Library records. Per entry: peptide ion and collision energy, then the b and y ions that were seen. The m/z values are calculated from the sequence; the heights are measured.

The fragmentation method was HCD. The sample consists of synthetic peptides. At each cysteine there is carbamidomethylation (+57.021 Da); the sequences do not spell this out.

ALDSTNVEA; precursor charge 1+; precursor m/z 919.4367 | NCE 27
185.128,67 = b2
219.098,48 = y2
300.155,170 = b3
318.166,30 = y3
387.187,78 = b4
432.209,66 = y4
488.235,80 = b5
533.257,38 = y5
602.278,355 = b6
620.289,29 = y6
701.346,999 = b7
735.316,14 = y7
830.389,195 = b8
848.400,11 = y8

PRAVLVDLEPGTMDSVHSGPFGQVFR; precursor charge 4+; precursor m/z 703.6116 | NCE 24
175.119,11 = y1
269.179,5 = b5²⁺
318.713,7 = b6²⁺
376.227,166 = b7²⁺
424.267,16 = b4
425.732,7 = y7²⁺
432.769,128 = b8²⁺
497.290,329 = b9²⁺
537.351,44 = b5
545.816,28 = b10²⁺
555.600,5 = y15³⁺
566.288,16 = y10²⁺
574.327,4 = b11²⁺
574.607,7 = y16³⁺
606.336,23 = y5
606.958,999 = y17³⁺
615.823,27 = y11²⁺
624.851,9 = b12²⁺
636.419,73 = b6
649.972,13 = y18³⁺
659.339,27 = y12²⁺
716.852,48 = y13²⁺
751.446,233 = b7
782.372,51 = y14²⁺
832.896,34 = y15²⁺
850.457,20 = y7
861.407,72 = y16²⁺
864.530,119 = b8
907.478,30 = y8
909.933,750 = y17²⁺
974.455,36 = y18²⁺
993.573,298 = b9

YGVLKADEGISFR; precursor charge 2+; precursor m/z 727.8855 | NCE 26
175.119,64 = y1
221.092,217 = b2
320.160,770 = b3
322.187,25 = y2
409.219,106 = y3
433.245,178 = b4
511.767,317 = y9²⁺
522.303,18 = y4
561.340,69 = b5
568.309,495 = y10²⁺
579.325,180 = y5
617.843,160 = y11²⁺
632.377,147 = b6
646.354,239 = y12²⁺
708.367,278 = y6
747.404,119 = b7
823.394,340 = y7
876.446,58 = b8
894.432,999 = y8
933.468,14 = b9
1022.527,537 = y9
1046.552,36 = b10
1133.584,13 = b11
1135.611,186 = y10
1234.679,10 = y11
1280.652,11 = b12
1291.700,6 = y12

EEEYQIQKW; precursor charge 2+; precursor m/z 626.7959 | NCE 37
205.097,216 = y1
259.092,429 = b2
333.192,999 = y2
388.135,210 = b3
461.251,200 = y3
551.198,39 = b4
574.335,199 = y4
679.257,44 = b5
702.393,91 = y5
792.341,25 = b6
865.457,88 = y6
994.499,47 = y7

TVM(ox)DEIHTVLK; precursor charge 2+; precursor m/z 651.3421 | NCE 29
147.113,238 = y1
201.123,438 = b2
260.197,236 = y2
348.159,85 = b3
359.265,76 = y3
460.313,194 = y4
463.186,59 = b4
472.213,37 = b8²⁺
521.747,23 = b9²⁺
551.284,999 = y9²⁺
592.228,79 = b5
597.372,296 = y5
600.818,271 = y10²⁺
705.312,24 = b6
710.456,193 = y6
839.499,175 = y7
842.371,170 = b7
943.419,68 = b8
954.525,499 = y8
1042.487,90 = b9
1101.561,885 = y9
1155.571,123 = b10

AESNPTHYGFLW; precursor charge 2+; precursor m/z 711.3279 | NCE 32
201.087,558 = b2
205.097,999 = y1
288.119,101 = b3
318.181,334 = y2
369.164,22 = b7²⁺
402.162,58 = b4
479.207,16 = b9²⁺
552.741,24 = b10²⁺
600.262,36 = b6
737.321,156 = b7
822.393,105 = y6
900.385,202 = b8
923.441,48 = y7
957.406,282 = b9
1020.494,387 = y8
1104.474,677 = b10
1134.537,40 = y9
1217.559,216 = b11
1221.569,129 = y10

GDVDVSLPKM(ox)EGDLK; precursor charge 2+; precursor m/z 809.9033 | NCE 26
147.113,131 = y1
173.056,16 = b2
260.197,463 = y2
272.124,106 = b3
387.151,419 = b4
432.245,68 = y4
467.239,52 = y8²⁺
486.219,207 = b5
523.781,15 = y9²⁺
561.288,34 = y5
567.297,95 = y10²⁺
573.251,144 = b6
616.831,251 = y11²⁺
674.345,70 = y12²⁺
686.336,103 = b7
708.323,69 = y6
723.879,270 = y13²⁺
836.418,13 = y7
933.471,999 = y8
1046.555,160 = y9
1133.587,480 = y10
1187.561,46 = b11
1232.656,64 = y11
1347.682,45 = y12
1359.610,180 = b13
1472.694,19 = b14